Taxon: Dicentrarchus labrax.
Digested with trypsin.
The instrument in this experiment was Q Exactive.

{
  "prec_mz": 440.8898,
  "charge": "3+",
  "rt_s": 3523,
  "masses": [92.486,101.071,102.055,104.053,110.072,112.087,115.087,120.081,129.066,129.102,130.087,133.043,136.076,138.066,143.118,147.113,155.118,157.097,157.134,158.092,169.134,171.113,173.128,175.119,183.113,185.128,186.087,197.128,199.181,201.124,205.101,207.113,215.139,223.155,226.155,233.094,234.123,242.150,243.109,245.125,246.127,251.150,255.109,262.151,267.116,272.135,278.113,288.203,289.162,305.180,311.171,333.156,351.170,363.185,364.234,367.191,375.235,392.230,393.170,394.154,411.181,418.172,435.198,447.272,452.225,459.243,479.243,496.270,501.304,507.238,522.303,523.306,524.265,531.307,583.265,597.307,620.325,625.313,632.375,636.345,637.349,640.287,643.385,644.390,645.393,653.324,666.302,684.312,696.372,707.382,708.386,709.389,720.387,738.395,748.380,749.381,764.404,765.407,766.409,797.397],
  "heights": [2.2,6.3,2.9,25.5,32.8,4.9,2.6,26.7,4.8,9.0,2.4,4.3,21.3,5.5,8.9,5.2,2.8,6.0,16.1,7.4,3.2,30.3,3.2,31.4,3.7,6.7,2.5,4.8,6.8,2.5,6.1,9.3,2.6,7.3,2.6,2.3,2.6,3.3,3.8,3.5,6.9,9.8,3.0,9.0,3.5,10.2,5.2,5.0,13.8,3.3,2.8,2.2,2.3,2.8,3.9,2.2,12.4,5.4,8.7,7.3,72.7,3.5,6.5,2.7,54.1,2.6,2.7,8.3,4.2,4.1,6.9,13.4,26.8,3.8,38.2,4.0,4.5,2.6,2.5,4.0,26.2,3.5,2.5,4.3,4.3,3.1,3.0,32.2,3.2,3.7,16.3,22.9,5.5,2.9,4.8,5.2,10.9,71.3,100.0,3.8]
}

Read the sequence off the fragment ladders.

At charge 3+, a precursor m/z of 440.8898 gives a neutral mass of 1319.648 Da.

Beginning at water plus a proton (19.018), read the y ions from the C-terminus:
y1 175.119: +156.101 = R
y2 289.162: +114.043 = N
y3 452.225: +163.063 = Y
y4 583.265: +131.040 = M
y5 684.312: +101.047 = T
y6 797.397: +113.085 = L/I
Difference between MH+ and the last y ion: 523.26 = an unread stretch

b ladder, read from the N-terminal end, beginning with a proton (1.007):
b 411.181: +410.174 = an unread stretch
b 524.265: +113.084 = L/I
b 637.349: +113.084 = L/I
b 738.395: +101.046 = T

Together the steps give (410.174 Da)LLTMYNR, with each open stretch written as its mass. I and L are not distinguished.

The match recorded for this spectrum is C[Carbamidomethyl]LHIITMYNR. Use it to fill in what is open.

C[Carbamidomethyl]LH weighs 410.174, for the gap of 410.174.
Calculated mass 1319.648 Da; observed 1319.648 Da.

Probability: 99%
Ion assignments: 104.053 -> imm M | 110.072 -> imm H | 112.087 -> imm R-NH3 | 133.043 -> a(1)+ | 136.076 -> imm Y | 158.092 -> y(1)-NH3+ | 175.119 -> y(1)+ | 197.128 -> internal IT-H2O | 205.101 -> internal TM-CO | 215.139 -> internal IT | 223.155 -> internal LH-CO | 233.094 -> internal TM | 246.127 -> a(2)+ | 251.150 -> internal LH | 272.135 -> y(2)-NH3+ | 278.113 -> internal YN | 289.162 -> y(2)+ | 364.234 -> internal LHI | 393.170 -> b(3)-H2O+ | 411.181 -> b(3)+ | 435.198 -> y(3)-NH3+ | 452.225 -> y(3)+ | 496.270 -> a(4)+ | 524.265 -> b(4)+ | 583.265 -> y(4)+ | 637.349 -> b(5)+ | 666.302 -> y(5)-H2O+ | 684.312 -> y(5)+ | 720.387 -> b(6)-H2O+ | 738.395 -> b(6)+ | 797.397 -> y(6)+